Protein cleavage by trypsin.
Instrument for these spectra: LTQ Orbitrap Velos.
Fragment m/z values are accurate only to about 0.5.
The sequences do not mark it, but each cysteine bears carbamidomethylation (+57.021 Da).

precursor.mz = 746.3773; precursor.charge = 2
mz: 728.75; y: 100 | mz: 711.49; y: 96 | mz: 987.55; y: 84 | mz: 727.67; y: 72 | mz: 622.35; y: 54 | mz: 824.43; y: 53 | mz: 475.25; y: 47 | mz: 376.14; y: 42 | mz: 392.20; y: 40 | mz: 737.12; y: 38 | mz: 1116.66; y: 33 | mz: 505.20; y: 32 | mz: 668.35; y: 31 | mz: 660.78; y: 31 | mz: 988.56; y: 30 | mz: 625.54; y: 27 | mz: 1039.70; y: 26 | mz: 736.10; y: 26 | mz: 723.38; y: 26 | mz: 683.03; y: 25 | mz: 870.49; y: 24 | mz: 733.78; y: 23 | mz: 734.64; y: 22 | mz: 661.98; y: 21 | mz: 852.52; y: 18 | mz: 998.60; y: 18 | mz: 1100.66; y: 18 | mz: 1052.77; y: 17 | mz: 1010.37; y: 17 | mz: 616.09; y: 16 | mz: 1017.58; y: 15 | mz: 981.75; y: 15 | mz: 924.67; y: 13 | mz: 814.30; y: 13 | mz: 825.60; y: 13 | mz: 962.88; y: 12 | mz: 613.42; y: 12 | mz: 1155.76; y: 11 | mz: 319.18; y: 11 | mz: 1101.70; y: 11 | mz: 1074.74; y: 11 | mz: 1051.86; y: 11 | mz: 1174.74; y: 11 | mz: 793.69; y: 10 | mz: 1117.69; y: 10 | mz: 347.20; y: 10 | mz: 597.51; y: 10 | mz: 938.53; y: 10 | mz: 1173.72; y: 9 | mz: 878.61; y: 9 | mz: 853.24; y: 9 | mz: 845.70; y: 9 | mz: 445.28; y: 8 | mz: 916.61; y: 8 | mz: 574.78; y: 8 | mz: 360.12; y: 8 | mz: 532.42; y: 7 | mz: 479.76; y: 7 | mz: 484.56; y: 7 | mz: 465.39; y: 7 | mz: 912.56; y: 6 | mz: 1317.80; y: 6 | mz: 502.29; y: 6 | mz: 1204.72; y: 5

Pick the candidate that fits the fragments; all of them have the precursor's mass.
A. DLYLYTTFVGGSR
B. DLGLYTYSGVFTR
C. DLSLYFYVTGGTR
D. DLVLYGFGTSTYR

A
Matched b and y ions: 16 for A, 2 for B, 2 for C and 2 for D.

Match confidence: near certain, 99%
Marked peaks:
319.18: y3
376.14: y4
475.25: y5
622.35: y6
723.38: y7
824.43: y8
987.55: y9
1100.66: y10
392.20: b3
505.20: b4
668.35: b5
870.49: b7
1017.58: b8
1116.66: b9
1173.72: b10
1317.80: b12
852.52: b7-H2O
737.12: p-H2O++
825.60: y8 M+1
988.56: y9 M+1
1101.70: y10 M+1
1117.69: b9 M+1